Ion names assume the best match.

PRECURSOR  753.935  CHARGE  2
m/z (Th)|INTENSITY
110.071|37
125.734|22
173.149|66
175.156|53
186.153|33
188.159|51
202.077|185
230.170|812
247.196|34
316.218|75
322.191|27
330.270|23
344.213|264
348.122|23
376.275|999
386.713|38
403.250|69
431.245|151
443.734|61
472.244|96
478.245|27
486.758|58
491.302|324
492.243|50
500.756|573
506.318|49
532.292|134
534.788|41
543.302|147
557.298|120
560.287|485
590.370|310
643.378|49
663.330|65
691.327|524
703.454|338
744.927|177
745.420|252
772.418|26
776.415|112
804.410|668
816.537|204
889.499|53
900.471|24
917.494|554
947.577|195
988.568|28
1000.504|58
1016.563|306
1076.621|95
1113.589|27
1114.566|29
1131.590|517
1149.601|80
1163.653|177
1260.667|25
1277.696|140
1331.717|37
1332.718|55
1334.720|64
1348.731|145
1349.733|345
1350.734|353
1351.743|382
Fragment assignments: 376.275 y1 +K[TMT6plex], 491.302 y2 +D, 590.370 y3 +V, 703.454 y4 +L, 816.537 y5 +L, 947.577 y6 +M, 1076.621 y7 +E, 1163.653 y8 +S, 344.213 b1 +[TMT6plex]-N, 431.245 b2 +S, 560.287 b3 +E, 691.327 b4 +M, 804.410 b5 +L, 917.494 b6 +L, 1016.563 b7 +V, 1131.590 b8 +D, 900.471 b6-NH3, 1113.589 b8-H2O, 1114.566 b8-NH3, 316.218 a1, 403.250 a2, 532.292 a3, 663.330 a4, 776.415 a5, 889.499 a6, 988.568 a7, 744.927 precursor-H2O++, 745.420 precursor-NH3++, 348.122 internal SEM, 230.170 tag ion
Candidates:
* [TMT6plex]-NSEMLLVDK[TMT6plex] 0.99
Chemical formula: C60[13C]8H117N13[15N]2O20S | Monoisotopic mass: 1505.8529 Da | Matched intensity: 69% | Measured neutral mass: 1505.855 Da | Order not fixed by the main ion series: none

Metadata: The sample comes from Chryseobacterium sp. P567. Digestion was done with trypsin. Acquired on Orbitrap Exploris 480 with HCD.